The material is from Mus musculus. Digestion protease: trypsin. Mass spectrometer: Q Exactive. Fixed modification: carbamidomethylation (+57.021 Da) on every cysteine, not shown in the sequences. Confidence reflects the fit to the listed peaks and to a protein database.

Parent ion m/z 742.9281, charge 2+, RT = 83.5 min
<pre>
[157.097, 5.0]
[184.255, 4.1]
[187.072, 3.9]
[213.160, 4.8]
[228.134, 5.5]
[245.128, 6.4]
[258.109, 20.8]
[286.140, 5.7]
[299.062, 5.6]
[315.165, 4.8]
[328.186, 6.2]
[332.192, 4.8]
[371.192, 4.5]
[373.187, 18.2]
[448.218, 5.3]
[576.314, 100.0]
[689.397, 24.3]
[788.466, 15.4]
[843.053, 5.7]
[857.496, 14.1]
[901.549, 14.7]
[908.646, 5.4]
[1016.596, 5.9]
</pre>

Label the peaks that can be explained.
y3 +QGK at 332.192, y5 +PF at 576.314, y6 +I at 689.397, y7 +V at 788.466, y8 +L at 901.549, b2 +VG at 157.097, b3 +E at 286.140, y3-NH3 at 315.165, GE internal at 187.072, LV internal at 213.160, LN internal at 228.134, PF internal at 245.128, GEA internal at 258.109, GEAL internal at 371.192, PFQ internal at 373.187

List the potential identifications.
VGEALNLVIPFQGK
Confidence: confident, 99%
Next best: none

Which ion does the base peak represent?
The signal at m/z 576.314 is annotated y5: the last 5 residues (PFQGK), charge 1+.

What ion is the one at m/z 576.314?
The peak at m/z 576.314 is y5: the last 5 residues (PFQGK), charge 1+.

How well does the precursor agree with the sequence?
The error is +1.2 ppm relative to the theoretical m/z of 742.9272.